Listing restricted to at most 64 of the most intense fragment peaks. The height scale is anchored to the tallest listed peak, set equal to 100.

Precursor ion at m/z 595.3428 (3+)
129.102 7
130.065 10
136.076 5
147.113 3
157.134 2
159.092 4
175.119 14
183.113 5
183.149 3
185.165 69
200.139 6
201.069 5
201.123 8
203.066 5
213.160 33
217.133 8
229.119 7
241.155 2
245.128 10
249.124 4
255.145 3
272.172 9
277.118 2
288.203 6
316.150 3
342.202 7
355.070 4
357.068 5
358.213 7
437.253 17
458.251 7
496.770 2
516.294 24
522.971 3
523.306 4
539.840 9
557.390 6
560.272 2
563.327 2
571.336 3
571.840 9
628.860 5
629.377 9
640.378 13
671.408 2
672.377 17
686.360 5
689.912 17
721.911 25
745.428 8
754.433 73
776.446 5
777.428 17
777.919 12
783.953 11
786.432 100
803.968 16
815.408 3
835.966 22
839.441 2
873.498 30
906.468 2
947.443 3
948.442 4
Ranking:
  IVEVSNPIIM(ox)DLLRR, probability 99%
Elemental formula: C78H138N22O23S
Bond coverage: 8 of 14
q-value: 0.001
Protein match: Lon protease homolog, mitochondrial (Lon, Q7KUT2)
Position in protein: 111-125
Species: Drosophila melanogaster
Neutral mass: 1783.007 Da
Order not fixed by the main ion series: P7-D11, L12-R14
Peak annotations:
y13++: 786.432
y13-CH4SO++: 754.433
a2: 185.165
b2: 213.160
y12++: 721.911
y14++: 835.966
y12-CH4SO++: 689.912
y13-H2O++: 777.428
y11++: 672.377
y14-CH4SO++: 803.968
y1: 175.119
y11-CH4SO++: 640.378
y13-NH3++: 777.919
y9++: 571.840
y9-CH4SO++: 539.840
internal-VE-CO: 201.123
internal-VE: 229.119
b3: 342.202
y4: 557.390
y10++: 628.860
internal-EVS: 316.150
y9-NH3++: 563.327

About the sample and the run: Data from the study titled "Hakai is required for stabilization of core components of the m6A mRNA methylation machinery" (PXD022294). Derived from Drosophila melanogaster. Conditions of this sample: strain: S2R+; material: cells; genotype: control knockdown (lacZ dsRNA). enzyme=trypsin. Run on Q Exactive Plus, fragmented with HCD.